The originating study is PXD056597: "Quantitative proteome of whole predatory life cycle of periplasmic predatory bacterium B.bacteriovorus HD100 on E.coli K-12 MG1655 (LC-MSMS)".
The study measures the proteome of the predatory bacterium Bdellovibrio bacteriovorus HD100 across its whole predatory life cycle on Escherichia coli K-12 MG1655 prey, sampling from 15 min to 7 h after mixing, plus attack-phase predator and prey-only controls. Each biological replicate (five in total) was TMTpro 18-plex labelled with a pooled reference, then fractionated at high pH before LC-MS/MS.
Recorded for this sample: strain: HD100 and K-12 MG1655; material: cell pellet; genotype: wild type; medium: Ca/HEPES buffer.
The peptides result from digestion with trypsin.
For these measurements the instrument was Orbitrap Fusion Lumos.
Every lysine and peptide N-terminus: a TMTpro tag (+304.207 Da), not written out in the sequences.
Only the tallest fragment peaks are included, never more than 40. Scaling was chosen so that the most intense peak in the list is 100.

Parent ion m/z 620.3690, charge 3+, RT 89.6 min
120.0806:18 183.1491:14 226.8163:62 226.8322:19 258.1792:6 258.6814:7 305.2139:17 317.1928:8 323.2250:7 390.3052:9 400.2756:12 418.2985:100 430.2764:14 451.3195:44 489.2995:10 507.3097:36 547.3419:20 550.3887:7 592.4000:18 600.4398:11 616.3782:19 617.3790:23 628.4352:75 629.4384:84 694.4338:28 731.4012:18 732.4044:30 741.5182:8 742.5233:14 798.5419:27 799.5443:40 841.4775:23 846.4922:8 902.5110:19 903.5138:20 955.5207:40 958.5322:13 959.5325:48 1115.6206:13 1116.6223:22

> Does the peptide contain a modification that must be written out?
None.

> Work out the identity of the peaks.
[(451.32, "y1"), (550.39, "y2"), (418.30, "b1"), (547.34, "b2"), (841.48, "b4"), (955.52, "b5"), (390.31, "a1"), (120.08, "immonium F"), (305.21, "cleaved tag")]

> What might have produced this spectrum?
* LEFFNPLGSVK - 0.99

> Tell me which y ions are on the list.
y1 and y2.

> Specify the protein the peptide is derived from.
cysteine synthase (Bd1710, Q6MMC6), residues 34 to 44.